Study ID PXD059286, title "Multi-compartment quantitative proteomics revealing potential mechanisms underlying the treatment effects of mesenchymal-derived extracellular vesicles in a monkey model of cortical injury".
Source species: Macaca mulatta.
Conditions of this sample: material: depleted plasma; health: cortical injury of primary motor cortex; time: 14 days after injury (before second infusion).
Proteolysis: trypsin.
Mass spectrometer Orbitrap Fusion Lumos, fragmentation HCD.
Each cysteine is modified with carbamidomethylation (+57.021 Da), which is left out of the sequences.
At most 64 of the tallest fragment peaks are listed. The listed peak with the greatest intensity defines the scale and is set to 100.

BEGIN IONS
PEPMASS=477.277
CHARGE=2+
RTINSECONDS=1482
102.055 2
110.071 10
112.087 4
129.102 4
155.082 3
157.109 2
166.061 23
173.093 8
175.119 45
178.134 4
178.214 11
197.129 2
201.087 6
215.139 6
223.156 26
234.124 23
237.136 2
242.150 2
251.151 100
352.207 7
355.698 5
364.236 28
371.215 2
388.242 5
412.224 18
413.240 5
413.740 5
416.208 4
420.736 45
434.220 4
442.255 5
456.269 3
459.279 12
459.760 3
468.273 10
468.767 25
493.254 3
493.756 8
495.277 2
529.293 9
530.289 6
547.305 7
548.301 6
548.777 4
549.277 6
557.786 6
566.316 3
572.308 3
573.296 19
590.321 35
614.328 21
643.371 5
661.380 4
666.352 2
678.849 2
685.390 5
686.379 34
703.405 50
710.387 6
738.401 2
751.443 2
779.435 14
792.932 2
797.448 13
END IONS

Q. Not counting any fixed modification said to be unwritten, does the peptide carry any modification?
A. None to report.

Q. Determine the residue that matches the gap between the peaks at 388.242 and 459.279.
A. The spacing comes out at 71.037. That corresponds to alanine (A), residue mass 71.037.

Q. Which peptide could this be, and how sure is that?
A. {"LHIMAGRR": 0.99}

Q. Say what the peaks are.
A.
110.071  Imm-H
112.087  Imm-R-NH3
157.109  y1-H2O
175.119  y1
223.156  a2
251.151  b2
352.207  y6 2+
364.236  b3
371.215  y3-NH3
388.242  y3
412.224  y7-NH3 2+
416.208  MAGR internal
420.736  y7 2+
442.255  y4-NH3
459.279  y4
468.273  parent-H2O 2+
468.767  parent-NH3 2+
495.277  b4
548.301  b5-H2O
566.316  b5
573.296  y5-NH3
590.321  y5
686.379  y6-NH3
703.405  y6
751.443  a7
779.435  b7

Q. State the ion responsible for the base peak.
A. The annotation at m/z 251.151 is b2, which stands for the first 2 residues (LH), charge 1+.

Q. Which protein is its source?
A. Hemopexin (EGK_06541, G7NE15), residues 372 to 379; number of other genes with the same peptide: 1.

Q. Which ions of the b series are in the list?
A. b2, b3, b4, b5 and b7.

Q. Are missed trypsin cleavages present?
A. 1 altogether: after R7.